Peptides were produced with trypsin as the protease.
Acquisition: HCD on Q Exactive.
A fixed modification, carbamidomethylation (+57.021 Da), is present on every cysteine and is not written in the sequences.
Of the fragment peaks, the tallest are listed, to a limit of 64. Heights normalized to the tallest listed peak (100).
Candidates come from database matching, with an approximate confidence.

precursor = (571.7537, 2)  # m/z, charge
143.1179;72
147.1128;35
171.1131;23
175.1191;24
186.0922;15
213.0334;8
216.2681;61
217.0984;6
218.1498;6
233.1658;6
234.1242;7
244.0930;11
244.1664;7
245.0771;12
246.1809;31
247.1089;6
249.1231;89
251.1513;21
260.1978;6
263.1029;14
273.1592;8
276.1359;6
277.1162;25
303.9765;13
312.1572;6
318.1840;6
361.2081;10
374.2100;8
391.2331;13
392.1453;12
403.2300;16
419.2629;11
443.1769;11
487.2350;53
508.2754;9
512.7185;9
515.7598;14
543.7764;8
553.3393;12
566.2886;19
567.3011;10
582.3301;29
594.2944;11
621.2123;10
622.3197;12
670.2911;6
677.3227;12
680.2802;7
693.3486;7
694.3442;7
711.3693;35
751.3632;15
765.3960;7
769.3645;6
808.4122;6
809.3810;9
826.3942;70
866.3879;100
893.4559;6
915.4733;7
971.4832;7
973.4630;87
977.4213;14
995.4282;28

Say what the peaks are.
  147.1128 y(1)+
  246.1809 y(2)+
  249.1231 a(2)+
  277.1162 b(2)+
  361.2081 y(3)+
  392.1453 b(3)+
  508.2754 y(4)+
  622.3197 y(5)+
  751.3632 y(6)+
  866.3879 y(7)+
  977.4213 y(8)-H2O+
  995.4282 y(8)+

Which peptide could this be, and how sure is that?
FEDENFDVK 0.99

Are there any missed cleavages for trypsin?
Missed sites: 0.

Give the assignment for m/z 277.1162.
mz=277.1162; ion=b(2)+; description=the first 2 residues (FE), charge 1+

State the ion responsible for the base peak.
m/z 866.3879 corresponds to y(7)+, i.e. the last 7 residues (DENFDVK), charge 1+.